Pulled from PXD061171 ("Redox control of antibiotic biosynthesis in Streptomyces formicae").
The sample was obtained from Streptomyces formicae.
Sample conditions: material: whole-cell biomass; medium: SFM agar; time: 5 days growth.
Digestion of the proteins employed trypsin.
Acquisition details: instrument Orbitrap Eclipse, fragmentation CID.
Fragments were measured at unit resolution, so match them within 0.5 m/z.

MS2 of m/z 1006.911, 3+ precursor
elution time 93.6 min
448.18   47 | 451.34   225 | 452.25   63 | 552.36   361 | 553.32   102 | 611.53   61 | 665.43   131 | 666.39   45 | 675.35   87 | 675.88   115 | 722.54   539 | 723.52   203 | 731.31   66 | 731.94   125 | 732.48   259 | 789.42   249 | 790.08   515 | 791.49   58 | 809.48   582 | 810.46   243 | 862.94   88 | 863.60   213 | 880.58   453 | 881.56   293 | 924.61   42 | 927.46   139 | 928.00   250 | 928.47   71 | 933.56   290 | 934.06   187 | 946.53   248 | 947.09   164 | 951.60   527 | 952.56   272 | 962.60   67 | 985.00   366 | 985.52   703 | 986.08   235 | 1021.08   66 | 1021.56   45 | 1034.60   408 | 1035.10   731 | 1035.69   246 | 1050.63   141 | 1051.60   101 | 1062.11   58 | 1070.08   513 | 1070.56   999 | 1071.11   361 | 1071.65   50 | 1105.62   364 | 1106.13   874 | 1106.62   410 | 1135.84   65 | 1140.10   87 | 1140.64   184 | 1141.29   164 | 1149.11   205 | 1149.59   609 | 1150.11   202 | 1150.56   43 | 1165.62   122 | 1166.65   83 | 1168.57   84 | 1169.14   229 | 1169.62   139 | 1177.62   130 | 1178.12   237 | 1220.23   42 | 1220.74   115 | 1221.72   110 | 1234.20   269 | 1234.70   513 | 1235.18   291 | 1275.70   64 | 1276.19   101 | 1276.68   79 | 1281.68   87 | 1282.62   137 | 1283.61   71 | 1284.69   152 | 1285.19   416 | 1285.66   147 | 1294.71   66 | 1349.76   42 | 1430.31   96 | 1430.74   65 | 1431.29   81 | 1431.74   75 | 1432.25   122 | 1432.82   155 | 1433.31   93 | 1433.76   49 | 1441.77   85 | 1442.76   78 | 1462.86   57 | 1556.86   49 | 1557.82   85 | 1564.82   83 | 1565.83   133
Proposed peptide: [TMTpro]-LK[TMTpro]ELEQIDFEDVAASGLTK[TMTpro]
How sure: high, 99%
Mods: a TMTpro tag on the N-terminus, a TMTpro tag on K2 and a TMTpro tag on K19
Theoretical neutral mass: 3017.7107 Da
Intensity explained: 50%
Bond coverage: 14 of 18
Protein match: Small ribosomal subunit protein uS2 (rpsB, A0A291QG86)
Species: Streptomyces formicae
Neutral mass: 3017.711 Da
Annotated peaks:
451.34	y1
452.25	y1 M+1
552.36	y2
553.32	y2 M+1
611.53	b5^2+
665.43	y3
666.39	y3 M+1
675.35	b6^2+
722.54	y4
723.52	y4 M+1
731.94	b7^2+
789.42	b8^2+
791.49	y5-H2O
809.48	y5
810.46	y5 M+1
862.94	b9^2+
880.58	y6
881.56	y6 M+1
928.00	b10^2+
933.56	y7-H2O
951.60	y7
952.56	y7 M+1
962.60	b3-NH3
985.52	b11^2+
1034.60	b12^2+
1050.63	y8
1051.60	y8 M+1
1070.56	b13^2+
1105.62	b14^2+
1140.10	b15-H2O^2+
1149.59	b15^2+
1165.62	y9
1166.65	y9 M+1
1178.12	b16^2+
1234.20	b17^2+
1275.70	b18-H2O^2+
1285.19	b18^2+
1294.71	y10
1349.76	b6
1441.77	y11
1442.76	y11 M+1
1462.86	b7
1556.86	y12